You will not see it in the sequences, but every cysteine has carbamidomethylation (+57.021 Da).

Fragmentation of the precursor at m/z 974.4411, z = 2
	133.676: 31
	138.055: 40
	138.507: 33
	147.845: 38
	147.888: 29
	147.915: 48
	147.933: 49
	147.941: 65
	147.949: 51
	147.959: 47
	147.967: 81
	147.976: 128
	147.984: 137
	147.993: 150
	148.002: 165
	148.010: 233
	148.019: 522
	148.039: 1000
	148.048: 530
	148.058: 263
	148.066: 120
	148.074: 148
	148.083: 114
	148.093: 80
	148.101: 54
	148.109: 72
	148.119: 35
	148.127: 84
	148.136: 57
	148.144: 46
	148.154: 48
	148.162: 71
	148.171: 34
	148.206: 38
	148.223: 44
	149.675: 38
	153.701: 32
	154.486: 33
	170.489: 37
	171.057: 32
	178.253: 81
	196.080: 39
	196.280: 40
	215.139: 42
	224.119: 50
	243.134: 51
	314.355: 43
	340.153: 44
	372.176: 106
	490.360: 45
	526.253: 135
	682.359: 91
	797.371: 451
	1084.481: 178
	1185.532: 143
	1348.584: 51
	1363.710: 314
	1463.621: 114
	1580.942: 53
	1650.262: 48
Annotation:
y4 526.253
y7 +PSS 797.371
y10 +GTE 1084.481
y11 +T 1185.532
y12 +Y 1348.584
y13 +D 1463.621
b2 +EI 243.134
b3 +E 372.176
a2 215.139
Likeliest peptide: EIEIDYTGTEPSSPCNK[Label:13C(6)15N(2)] (confidence 0.99)
Formula: C75[13C]6H126N18[15N]2O33S
Calculated monoisotopic mass: 1946.8659 Da
Matched intensity: 18%
Protein: Cell cycle control protein 50A (TMEM30A, Q9NV96)
Species: Homo sapiens
Observed mass: 1946.868 Da

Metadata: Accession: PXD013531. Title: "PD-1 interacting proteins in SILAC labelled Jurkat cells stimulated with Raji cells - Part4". Derived from Homo sapiens. Recorded for this sample: strain: Jurkat T cells with heavy-labelled Raji B cells; material: PD-1-OST affinity-purified complexes from cell lysate; extract: Strep-Tactin affinity purification. Digestion protease: trypsin. Instrument = Orbitrap Fusion Lumos. The peak lists were processed by MaxQuant, which moves fragments of known charge to their 1+ m/z.